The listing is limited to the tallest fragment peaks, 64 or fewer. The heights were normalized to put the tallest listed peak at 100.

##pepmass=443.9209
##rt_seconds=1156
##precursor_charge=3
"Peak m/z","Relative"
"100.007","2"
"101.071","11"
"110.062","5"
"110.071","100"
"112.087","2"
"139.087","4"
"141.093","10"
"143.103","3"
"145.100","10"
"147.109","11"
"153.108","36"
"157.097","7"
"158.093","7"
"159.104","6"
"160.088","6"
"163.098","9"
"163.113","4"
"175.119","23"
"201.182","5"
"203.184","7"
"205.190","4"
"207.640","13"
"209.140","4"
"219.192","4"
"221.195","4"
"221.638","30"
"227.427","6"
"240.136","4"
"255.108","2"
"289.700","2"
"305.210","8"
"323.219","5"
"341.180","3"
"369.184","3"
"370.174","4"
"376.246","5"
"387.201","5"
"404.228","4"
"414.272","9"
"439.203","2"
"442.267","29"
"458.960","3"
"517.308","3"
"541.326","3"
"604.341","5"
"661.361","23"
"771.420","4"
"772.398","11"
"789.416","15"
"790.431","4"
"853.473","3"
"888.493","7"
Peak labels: 175.119 [y1], 404.228 [y3], 517.308 [y4], 604.341 [y5], 661.361 [y6], 789.416 [y7], 888.493 [y8], 442.267 [b1], 221.638 [b1++], 158.093 [y1-NH3], 387.201 [y3-NH3], 771.420 [y7-H2O], 772.398 [y7-NH3], 414.272 [a1], 101.071 [immonium Q], 110.071 [immonium H], 112.087 [immonium R-NH3], 305.210 [tag ion]
Shortlist:
1) [+304.2054]-HVQGSLQTR (confidence 99%)
Mods: an iTRAQ 8-plex tag on the N-terminus
Molecular formula: C49[13C]7H96N19[15N]O17
Precursor error: -4.4 ppm
Neutral mass: 1328.741 Da

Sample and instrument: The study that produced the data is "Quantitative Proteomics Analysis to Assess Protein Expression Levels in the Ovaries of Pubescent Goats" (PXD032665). Origin (species): Capra hircus. Recorded for this sample: strain: Anhui white goat; material: ovary; itraq mix: prepubertal and pubertal ovaries. The peptides come from proteins digested with trypsin. Instrument | Q Exactive HF.